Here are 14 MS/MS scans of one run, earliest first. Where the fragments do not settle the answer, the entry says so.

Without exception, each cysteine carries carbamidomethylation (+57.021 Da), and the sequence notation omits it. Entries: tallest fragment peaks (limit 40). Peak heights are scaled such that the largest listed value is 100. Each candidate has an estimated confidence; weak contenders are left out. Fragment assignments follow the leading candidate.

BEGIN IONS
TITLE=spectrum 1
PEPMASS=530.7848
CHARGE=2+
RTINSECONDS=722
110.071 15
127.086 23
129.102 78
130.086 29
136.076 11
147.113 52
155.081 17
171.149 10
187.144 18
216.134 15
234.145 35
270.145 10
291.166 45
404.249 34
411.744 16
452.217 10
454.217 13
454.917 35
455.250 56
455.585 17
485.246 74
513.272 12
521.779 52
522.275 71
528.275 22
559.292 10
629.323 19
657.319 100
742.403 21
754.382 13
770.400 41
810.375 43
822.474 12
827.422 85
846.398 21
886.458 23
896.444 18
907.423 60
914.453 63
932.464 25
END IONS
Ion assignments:
  147.113 y1
  234.145 y2
  291.166 y3
  404.249 y4
  528.275 b4
  657.319 b5
  770.400 b6
  827.422 b7
  914.453 b8
  129.102 y1-H2O
  130.086 y1-NH3
  216.134 y2-H2O
  886.458 y8-H2O
  896.444 b8-H2O
  629.323 a5
  742.403 a6
  521.779 precursor-H2O^2
  522.275 precursor-NH3^2
Interpretation: RIEEELGSK - 0.99
Modified residues: none
Precursor mass error: -0.9 ppm
Intensity explained: 61%
Bonds covered: 5 of 8
Taxon: Homo sapiens

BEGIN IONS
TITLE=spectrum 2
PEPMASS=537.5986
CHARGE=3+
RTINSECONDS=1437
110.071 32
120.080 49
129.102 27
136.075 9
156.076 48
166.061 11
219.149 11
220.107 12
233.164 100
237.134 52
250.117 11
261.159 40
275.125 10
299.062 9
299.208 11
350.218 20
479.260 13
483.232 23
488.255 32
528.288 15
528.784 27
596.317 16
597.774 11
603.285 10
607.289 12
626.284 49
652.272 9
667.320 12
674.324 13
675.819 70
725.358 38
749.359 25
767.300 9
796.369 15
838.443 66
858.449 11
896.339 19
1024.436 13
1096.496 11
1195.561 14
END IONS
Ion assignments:
  156.076 y1
  652.272 y5
  767.300 y6
  896.339 y7
  1024.436 y8
  597.774 y10^2
  626.284 y11^2
  675.819 y12^2
  749.359 y13^2
  261.159 b2
  275.125 y2-H2O
  233.164 a2
  299.208 internal-GIK
  110.071 imm(H)
  120.080 imm(F)
Interpretation: IFVGGIKEDTEEHH - 0.50; else LFVGGIKEDTEEHH - 0.50
Leucine and isoleucine cannot be told apart here.

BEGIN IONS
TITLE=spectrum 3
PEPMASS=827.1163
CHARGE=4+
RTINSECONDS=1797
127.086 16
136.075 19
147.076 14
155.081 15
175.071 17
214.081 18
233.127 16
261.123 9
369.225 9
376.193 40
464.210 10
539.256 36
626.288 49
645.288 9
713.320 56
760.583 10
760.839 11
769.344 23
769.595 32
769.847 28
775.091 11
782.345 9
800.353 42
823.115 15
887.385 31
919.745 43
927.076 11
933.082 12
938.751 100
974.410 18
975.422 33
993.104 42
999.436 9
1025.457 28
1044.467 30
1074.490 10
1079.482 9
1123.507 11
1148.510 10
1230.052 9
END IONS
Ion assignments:
  376.193 y4
  539.256 y5
  626.288 y6
  713.320 y7
  800.353 y8
  887.385 y9
  974.410 y10
  1074.490 y22^2
  919.745 y28^3
  938.751 y29^3
  993.104 y30^3
  769.344 y31^4
  175.071 b2
  261.123 y5-H2O^2
  782.345 y8-H2O
  214.081 b3-H2O
  147.076 a2
  127.086 internal-GP-CO
  155.081 internal-GP
  136.075 imm(Y)
  769.595 y31^4 M+1
  769.847 y31^4 M+2
Interpretation: SSGPYGGGGQYFAKPRN(+0.98)QGGYGGSSSSSSYGSGR - 0.50; else SSGPYGGGGQYFAKPRNQ(+0.98)GGYGGSSSSSSYGSGR - 0.15; else SSGPYGGGGQYFAKPR(+0.98)NQGGYGGSSSSSSYGSGR - 0.10; else another sequence or form - 0.25
The peaks do not settle the modification site.

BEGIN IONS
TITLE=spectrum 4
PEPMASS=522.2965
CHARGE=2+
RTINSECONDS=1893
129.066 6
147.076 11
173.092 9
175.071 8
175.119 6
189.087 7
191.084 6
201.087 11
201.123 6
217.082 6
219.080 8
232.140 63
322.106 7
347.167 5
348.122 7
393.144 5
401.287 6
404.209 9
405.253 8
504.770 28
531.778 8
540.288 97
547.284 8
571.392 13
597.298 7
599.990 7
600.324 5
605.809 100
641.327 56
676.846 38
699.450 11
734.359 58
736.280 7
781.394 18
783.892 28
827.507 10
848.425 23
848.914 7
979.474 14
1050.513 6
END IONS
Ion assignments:
  175.119 y1
  401.287 y3
  571.392 y5
  699.450 y6
  827.507 y7
  217.082 b2
  189.087 a2
Interpretation: SEQQGLLLR - 0.85; else another sequence or form - 0.15
Modified residues: none
Precursor mass error: +1.3 ppm
Intensity explained: 8%
Bonds covered: 5 of 8
Taxon: Homo sapiens

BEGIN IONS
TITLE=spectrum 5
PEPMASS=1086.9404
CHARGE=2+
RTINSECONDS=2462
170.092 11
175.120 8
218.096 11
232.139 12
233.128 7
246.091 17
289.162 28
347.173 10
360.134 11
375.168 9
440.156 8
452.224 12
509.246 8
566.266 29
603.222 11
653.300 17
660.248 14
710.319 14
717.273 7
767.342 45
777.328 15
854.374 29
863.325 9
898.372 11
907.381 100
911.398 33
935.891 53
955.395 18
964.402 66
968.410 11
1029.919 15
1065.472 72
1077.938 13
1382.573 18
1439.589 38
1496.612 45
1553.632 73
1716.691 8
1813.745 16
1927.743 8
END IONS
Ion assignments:
  175.120 y1
  232.139 y2
  289.162 y3
  452.224 y4
  509.246 y5
  566.266 y6
  653.300 y7
  710.319 y8
  767.342 y9
  854.374 y10
  911.398 y11
  968.410 y12
  1065.472 y13
  1382.573 y16
  1439.589 y17
  1496.612 y18
  1553.632 y19
  777.328 y19^2
  1716.691 y20
  1813.745 y21
  907.381 y21^2
  935.891 y22^2
  964.402 y23^2
  1029.919 y24^2
  246.091 b2
  360.134 b4
  898.372 y21-H2O^2
  955.395 y23-H2O^2
  440.156 b5-NH3
  603.222 b6-NH3
  660.248 b7-NH3
  717.273 b8-NH3
  218.096 a2
  1077.938 precursor-H2O^2
  375.168 internal-GGPY
Interpretation: NMGGPYGGGN(-17.03)YGPGGSGGSGGYGGR - 0.70; else another sequence or form - 0.30

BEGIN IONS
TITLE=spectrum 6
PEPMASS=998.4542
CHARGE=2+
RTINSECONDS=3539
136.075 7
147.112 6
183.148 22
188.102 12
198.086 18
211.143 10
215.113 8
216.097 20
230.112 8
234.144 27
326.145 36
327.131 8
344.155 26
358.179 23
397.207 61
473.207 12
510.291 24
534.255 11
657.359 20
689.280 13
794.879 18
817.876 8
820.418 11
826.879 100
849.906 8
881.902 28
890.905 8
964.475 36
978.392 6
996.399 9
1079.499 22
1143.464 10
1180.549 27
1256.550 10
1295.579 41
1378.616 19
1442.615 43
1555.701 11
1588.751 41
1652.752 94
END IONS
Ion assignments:
  147.112 y1
  234.144 y2
  397.207 y3
  1442.615 y12
  1555.701 y13
  1652.752 y14
  826.879 y14^2
  890.905 y15^2
  216.097 b2
  344.155 b3
  817.876 y14-H2O^2
  881.902 y15-H2O^2
  198.086 b2-H2O
  326.145 b3-H2O
  327.131 b3-NH3
  188.102 a2
  183.148 internal-PI-CO
  211.143 internal-PI
  230.112 internal-TQ
  136.075 imm(Y)
Interpretation: NTQPIM(+31.99)NTNGSYFVYSK - 0.35; else another sequence or form - 0.65

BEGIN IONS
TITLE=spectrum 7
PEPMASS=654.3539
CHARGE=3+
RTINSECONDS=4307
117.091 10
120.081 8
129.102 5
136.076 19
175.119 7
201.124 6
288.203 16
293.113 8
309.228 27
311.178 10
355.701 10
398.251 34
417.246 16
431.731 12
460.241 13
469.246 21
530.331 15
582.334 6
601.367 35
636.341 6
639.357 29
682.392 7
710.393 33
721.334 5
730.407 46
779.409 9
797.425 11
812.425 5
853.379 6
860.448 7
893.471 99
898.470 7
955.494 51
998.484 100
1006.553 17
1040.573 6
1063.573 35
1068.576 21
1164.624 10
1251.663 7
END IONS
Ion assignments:
  175.119 y1
  288.203 y2
  417.246 y3
  530.331 y4
  601.367 y5
  730.407 y6
  893.471 y7
  1006.553 y8
  1063.573 y9
  1164.624 y10
  1251.663 y11
  398.251 b4
  582.334 b6
  639.357 b7
  710.393 b8
  355.701 b8^2
  797.425 b9
  898.470 b10
  955.494 b11
  1068.576 b12
  311.178 b7-H2O^2
  779.409 b9-H2O
  469.246 b11-H2O^2
  293.113 internal-YE
  136.076 imm(Y)
Interpretation: RAAVPSGASTGIYEALELR - 0.99
Modified residues: none
Precursor mass error: +1.1 ppm
Intensity explained: 72%
Bonds covered: 14 of 18

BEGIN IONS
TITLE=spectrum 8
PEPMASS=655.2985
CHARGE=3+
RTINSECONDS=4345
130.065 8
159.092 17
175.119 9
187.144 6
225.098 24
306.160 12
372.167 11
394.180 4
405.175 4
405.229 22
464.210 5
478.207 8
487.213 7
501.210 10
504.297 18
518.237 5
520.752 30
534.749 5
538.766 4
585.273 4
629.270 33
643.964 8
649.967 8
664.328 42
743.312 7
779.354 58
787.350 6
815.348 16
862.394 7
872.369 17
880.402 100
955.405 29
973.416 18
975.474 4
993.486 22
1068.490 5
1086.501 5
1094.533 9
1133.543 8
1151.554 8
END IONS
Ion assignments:
  175.119 y1
  306.160 y2
  405.229 y3
  504.297 y4
  664.328 y5
  779.354 y6
  862.394 y7
  975.474 y8
  538.766 y9^2
  1133.543 y10
  225.098 b2
  372.167 b3
  501.210 b4
  629.270 b5
  405.175 internal-FEQ
  159.092 imm(W)
Interpretation: SHFEQW(+15.99)GTLT(-18.01)DCVVMR - 0.90
Modified residues: oxidation on W6 and dehydration on T10
Precursor mass error: +1.0 ppm
Intensity explained: 46%
Bonds covered: 14 of 15

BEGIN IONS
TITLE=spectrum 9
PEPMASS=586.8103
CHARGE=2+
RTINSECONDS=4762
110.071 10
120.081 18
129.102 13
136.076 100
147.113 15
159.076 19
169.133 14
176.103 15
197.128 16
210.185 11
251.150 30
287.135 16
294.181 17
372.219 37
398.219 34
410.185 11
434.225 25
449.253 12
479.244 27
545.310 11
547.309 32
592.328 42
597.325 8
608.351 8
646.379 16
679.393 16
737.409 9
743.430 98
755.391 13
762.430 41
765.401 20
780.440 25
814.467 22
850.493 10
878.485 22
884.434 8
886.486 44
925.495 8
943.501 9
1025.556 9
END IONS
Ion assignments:
  545.310 y4
  886.486 y7
  159.076 b2
  287.135 b3
  479.244 internal-PMIH
  592.328 internal-PMIHI
  755.391 internal-PMIHIY
  110.071 imm(H)
  136.076 imm(Y)
Interpretation: TGQPMIHIYL - 0.50; else another sequence or form - 0.50

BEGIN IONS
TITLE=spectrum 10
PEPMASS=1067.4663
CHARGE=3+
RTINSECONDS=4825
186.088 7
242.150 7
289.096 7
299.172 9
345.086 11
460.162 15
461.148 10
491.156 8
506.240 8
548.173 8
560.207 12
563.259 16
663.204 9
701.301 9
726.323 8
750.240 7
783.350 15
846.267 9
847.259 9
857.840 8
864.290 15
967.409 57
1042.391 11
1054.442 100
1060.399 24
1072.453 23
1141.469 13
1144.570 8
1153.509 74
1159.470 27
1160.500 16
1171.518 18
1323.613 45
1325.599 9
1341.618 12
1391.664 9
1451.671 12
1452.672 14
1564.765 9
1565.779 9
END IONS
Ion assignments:
  506.240 y4
  563.259 y5
  726.323 y6
  783.350 y7
  1072.453 y9
  1171.518 y10
  1341.618 y12
  491.156 b4
  548.173 b5
  663.204 b6
  750.240 b7
  864.290 b9
  1060.399 b11
  1159.470 b12
  1054.442 y9-H2O
  1153.509 y10-H2O
  1323.613 y12-H2O
  1451.671 y13-H2O
  1452.672 y13-NH3
  1564.765 y14-H2O
  345.086 b3-H2O
  846.267 b9-H2O
  847.259 b9-NH3
  1042.391 b11-H2O
  1141.469 b12-H2O
  186.088 internal-QG
  242.150 internal-QL
  289.096 internal-CQ
  299.172 internal-GQL
  460.162 internal-CNGQ
  461.148 internal-CQGD
  1565.779 y14-H2O M+1
Interpretation: DSCQGDSGGPVVCNGQLQGIVSW(+15.99)GYGCAQK - 0.40; else another sequence or form - 0.60

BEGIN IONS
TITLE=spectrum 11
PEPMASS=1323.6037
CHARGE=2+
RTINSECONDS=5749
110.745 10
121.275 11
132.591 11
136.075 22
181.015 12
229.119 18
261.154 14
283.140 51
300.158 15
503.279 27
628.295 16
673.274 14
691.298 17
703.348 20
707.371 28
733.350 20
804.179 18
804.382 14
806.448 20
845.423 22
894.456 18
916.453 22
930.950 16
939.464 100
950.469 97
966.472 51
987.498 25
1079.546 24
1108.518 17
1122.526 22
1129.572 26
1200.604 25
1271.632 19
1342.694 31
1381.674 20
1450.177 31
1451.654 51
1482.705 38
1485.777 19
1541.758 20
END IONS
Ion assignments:
  703.348 y7
  845.423 y9
  916.453 y10
  987.498 y11
  1129.572 y13
  1200.604 y14
  1271.632 y15
  1342.694 y16
  707.371 y17^2
  1541.758 y19
Interpretation: GPADMASQCWGAAAAAAAAAAASGGAQQR selected as M+1 - 0.90
Modified residues: only the fixed ones
Intensity explained: 23%
Bonds covered: 10 of 28
Taxon: Homo sapiens

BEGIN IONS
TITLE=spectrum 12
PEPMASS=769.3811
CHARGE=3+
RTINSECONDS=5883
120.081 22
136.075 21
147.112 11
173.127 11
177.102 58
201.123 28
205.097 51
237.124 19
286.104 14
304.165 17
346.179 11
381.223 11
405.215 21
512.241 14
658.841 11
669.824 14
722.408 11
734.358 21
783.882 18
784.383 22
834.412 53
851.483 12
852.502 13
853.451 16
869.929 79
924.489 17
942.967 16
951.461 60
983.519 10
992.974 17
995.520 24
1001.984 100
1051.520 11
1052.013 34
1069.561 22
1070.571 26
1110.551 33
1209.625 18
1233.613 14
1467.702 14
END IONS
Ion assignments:
  147.112 y1
  381.223 y3
  722.408 y6
  853.451 y7
  924.489 y8
  995.520 y9
  1110.551 y10
  1209.625 y11
  669.824 y12^2
  1467.702 y13
  734.358 y13^2
  783.882 y14^2
  834.412 y15^2
  869.929 y16^2
  951.461 y17^2
  1001.984 y18^2
  1051.520 y19^2
  205.097 b2
  304.165 b3
  405.215 b4
  942.967 y17-NH3^2
  992.974 y18-H2O^2
  177.102 a2
  173.127 internal-VT-CO
  201.123 internal-VT
  120.081 imm(F)
  136.075 imm(Y)
  784.383 y14^2 M+1
Interpretation: GFVTYATVEEVDAAMNARPHK - 0.99
Modified residues: none
Precursor mass error: +2.3 ppm
Intensity explained: 80%
Bonds covered: 16 of 20

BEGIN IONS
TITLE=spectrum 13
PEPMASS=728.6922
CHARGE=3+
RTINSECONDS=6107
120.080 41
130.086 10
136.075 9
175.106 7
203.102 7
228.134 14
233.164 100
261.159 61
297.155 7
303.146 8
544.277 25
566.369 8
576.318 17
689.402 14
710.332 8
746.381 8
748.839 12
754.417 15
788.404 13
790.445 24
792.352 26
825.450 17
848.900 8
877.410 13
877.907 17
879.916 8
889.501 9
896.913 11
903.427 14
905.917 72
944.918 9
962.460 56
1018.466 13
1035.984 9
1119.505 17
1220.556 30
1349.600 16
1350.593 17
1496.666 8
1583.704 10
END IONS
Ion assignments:
  303.146 y2
  788.404 y6
  903.427 y7
  1018.466 y8
  1119.505 y9
  1220.556 y10
  1349.600 y11
  1496.666 y12
  748.839 y12^2
  1583.704 y13
  792.352 y13^2
  848.900 y14^2
  877.410 y15^2
  905.917 y16^2
  962.460 y17^2
  1035.984 y18^2
  261.159 b2
  896.913 y16-H2O^2
  233.164 a2
  175.106 internal-TT-CO
  203.102 internal-TT
  228.134 internal-IGG
  120.080 imm(F)
  877.907 y15^2 M+1
  1350.593 y11 M+1
Interpretation: LFIGGLSFETTDDSLREHF - 0.99
Modified residues: none
Precursor mass error: +0.6 ppm
Intensity explained: 76%
Bonds covered: 14 of 18
Taxon: Homo sapiens

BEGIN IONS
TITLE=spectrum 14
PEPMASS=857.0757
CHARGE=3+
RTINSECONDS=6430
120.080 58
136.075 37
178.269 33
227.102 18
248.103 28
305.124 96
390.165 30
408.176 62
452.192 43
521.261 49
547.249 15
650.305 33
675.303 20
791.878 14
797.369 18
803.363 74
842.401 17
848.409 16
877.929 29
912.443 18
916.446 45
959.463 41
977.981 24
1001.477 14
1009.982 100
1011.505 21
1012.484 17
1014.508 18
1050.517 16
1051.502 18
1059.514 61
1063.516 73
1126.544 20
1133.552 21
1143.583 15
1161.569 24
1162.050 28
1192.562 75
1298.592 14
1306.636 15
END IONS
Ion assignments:
  1011.505 y9
  1126.544 y10
  791.878 y14^2
  842.401 y15^2
  877.929 y16^2
  959.463 y17^2
  1009.982 y18^2
  1059.514 y19^2
  1161.569 y21^2
  248.103 b2
  305.124 b3
  452.192 b4
  977.981 y18-CH4SO^2
  1001.477 y18-NH3^2
  1050.517 y19-H2O^2
  797.369 b7-H2O
  120.080 imm(F)
  136.075 imm(Y)
Interpretation: (+43.01)-GFGFVTYATVEEVDAAM(+15.99)NARPHK - 0.35; else another sequence or form - 0.65

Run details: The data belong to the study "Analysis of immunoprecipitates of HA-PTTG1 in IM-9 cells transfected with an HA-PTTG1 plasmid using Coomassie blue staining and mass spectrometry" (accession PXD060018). Sample source (organism): Homo sapiens. The study identifies proteins interacting with PTTG1 in the myeloma cell line IM-9. Sample details: strain: IM-9; material: cells; genotype: overexpression of HA-PTTG1; treatment: anti-HA immunoprecipitation (bait HA-PTTG1); extract: anti-HA agarose immunoprecipitate, SDS-PAGE gel bands. The digestion used trypsin. Instrument: LTQ Orbitrap, HCD.